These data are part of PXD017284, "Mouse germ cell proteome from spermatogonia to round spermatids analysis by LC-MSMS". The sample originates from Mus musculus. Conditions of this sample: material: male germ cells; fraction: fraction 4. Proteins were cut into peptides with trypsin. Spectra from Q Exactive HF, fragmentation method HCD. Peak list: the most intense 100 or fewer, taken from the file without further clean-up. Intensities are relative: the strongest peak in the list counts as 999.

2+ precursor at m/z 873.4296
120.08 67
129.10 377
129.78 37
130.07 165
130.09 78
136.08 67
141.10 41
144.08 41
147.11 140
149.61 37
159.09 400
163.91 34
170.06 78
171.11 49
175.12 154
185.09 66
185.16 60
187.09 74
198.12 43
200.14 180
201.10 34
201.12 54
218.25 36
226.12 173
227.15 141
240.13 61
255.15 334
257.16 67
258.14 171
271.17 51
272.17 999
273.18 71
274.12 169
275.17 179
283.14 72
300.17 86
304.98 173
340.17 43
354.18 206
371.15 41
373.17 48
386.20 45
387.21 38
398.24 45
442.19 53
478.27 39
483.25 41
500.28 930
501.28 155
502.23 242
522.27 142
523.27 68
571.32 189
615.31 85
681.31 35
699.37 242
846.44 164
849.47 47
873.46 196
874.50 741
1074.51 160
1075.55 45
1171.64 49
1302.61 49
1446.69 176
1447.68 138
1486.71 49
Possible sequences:
1. WIGSDLNNFGAAPQQK	99%
PTMs: none
Calculated monoisotopic mass: 1744.8533 Da
Bond coverage: 8 of 15
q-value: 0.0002
Neutral mass: 1744.845 Da
Residues whose order the peaks leave open: W1-I2, G3-L6, G10-A11, P13-Q14
Marked peaks:
y_1 +K 147.11
y_2 +Q 275.17
y_4 +PQ 500.28
y_5 +A 571.32
y_7 +GA 699.37
y_8 +F 846.44
y_10 +NN 1074.51
y_14 1446.69
b_2 +WI 300.17
y_1-H2O 129.10
y_1-NH3 130.09
y_2-H2O 257.16
y_2-NH3 258.14
y_3-NH3 386.20
y_4-NH3 483.25
a_2 272.17
int. IG 171.11
int. PQ 226.12
int. AAP 240.13
int. PQQ 354.18
int. IGSD 373.17
imm F 120.08
imm W 159.09
a_2 isotope 273.18
y_4 isotope 501.28
y_14 isotope 1447.68